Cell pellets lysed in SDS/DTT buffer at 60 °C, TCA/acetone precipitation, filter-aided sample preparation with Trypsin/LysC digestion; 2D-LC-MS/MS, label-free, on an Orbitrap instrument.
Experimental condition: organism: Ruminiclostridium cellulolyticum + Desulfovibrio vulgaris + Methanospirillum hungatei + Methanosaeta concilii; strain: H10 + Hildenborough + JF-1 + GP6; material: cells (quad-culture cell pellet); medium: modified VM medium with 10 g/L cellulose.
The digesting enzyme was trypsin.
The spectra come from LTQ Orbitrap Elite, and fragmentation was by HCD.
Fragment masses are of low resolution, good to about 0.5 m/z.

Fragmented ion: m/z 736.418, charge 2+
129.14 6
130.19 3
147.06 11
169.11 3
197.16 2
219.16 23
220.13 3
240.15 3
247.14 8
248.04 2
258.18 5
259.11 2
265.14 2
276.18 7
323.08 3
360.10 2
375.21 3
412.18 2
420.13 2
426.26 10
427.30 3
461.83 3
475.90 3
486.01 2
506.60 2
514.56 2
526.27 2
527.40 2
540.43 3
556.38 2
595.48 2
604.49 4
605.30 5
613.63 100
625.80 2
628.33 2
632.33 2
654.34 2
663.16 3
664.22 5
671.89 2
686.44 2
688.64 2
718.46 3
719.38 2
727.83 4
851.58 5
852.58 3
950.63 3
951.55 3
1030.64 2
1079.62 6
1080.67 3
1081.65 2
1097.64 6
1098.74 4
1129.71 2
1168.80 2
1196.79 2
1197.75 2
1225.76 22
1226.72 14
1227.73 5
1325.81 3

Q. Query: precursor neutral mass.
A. 1470.821 Da, found by subtracting 1.00728 from the m/z and multiplying the difference by 2.

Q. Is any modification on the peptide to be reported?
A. None.

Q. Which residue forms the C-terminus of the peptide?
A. K (lysine).

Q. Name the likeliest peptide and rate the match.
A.
#1 FVPVLRQQEVEK (confident)

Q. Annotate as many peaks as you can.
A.
- 129.14: y1-H2O
- 147.06: y1
- 219.16: a2
- 247.14: b2
- 258.18: y2-H2O
- 276.18: y2
- 375.21: y3
- 426.26: b4-NH3
- 427.30: b4-NH3+i
- 556.38: b5
- 613.63: y10(2+)
- 632.33: y5
- 950.63: b8-H2O
- 951.55: b8-NH3
- 1079.62: b9-H2O
- 1097.64: b9
- 1098.74: b9+i
- 1196.79: b10
- 1197.75: b10+i
- 1225.76: y10
- 1226.72: y10+i
- 1325.81: b11

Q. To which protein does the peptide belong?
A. Extracellular solute-binding protein family 1 (Ccel_0145, B8I4H9, Ruminiclostridium cellulolyticum), residues 90 to 101.